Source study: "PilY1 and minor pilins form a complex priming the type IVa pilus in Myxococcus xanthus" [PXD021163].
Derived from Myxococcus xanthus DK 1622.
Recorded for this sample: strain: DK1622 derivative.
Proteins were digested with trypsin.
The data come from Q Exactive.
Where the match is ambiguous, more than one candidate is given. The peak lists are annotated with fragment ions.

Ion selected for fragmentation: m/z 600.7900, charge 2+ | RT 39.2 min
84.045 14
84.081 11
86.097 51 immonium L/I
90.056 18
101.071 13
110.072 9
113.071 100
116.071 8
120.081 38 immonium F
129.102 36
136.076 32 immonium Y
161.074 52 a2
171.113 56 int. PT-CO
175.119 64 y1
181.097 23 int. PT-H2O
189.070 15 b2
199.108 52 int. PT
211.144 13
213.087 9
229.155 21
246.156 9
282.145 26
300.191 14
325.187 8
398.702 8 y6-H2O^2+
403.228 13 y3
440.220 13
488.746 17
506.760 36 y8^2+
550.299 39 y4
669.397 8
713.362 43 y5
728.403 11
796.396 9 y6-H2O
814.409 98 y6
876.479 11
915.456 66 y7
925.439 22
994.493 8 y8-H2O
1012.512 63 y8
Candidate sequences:
- GMPTTYFIDR (very high)
PTMs: none
Share of listed intensity explained: 66%
Protein: Thioredoxin family protein (MXAN_1913, Q1DB16)
Location: 95-104
Protein's organism: Myxococcus xanthus
Stretches of unproven order: G1-M2, I8-D9